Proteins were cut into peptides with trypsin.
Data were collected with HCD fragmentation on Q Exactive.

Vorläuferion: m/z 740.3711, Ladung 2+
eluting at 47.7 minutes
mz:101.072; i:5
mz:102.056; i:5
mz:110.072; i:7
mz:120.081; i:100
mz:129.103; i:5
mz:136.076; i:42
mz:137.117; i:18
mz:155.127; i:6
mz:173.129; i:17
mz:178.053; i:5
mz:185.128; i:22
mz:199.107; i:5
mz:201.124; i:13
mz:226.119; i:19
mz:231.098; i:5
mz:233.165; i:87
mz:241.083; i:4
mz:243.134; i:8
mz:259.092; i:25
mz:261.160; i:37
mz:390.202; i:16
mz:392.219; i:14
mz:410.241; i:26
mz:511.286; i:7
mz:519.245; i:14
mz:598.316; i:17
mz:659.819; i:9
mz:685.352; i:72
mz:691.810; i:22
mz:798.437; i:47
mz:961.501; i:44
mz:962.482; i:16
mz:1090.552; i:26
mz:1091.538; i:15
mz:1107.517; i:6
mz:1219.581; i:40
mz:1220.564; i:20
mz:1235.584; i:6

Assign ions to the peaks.
- y(1), 185.128
- y(3), 410.241
- y(4), 511.286
- y(5), 598.316
- y(6), 685.352
- y(7), 798.437
- y(8), 961.501
- y(9), 1090.552
- y(10), 1219.581
- b(2), 261.160
- b(3), 390.202
- b(4), 519.245
- a(2), 233.165
- int. LS-28, 173.129
- int. TP, 199.107
- int. LS, 201.124
- int. PQ, 226.119
- int. EE-28, 231.098
- int. EE-18, 241.083
- int. LE, 243.134
- int. EE, 259.092
- Imm-Q, 101.072
- Imm-E, 102.056
- Imm-F, 120.081
- Imm-Y, 136.076

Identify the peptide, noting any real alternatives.
1. FLEEYLSSTPQR(+10) - very strong, 99%

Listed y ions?
y1, y3, y4, y5, y6, y7, y8, y9 and y10.

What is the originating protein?
Dolichyl-diphosphooligosaccharide--protein glycosyltransferase subunit DAD1 (DAD1, P61803, Homo sapiens), residues 12 to 23.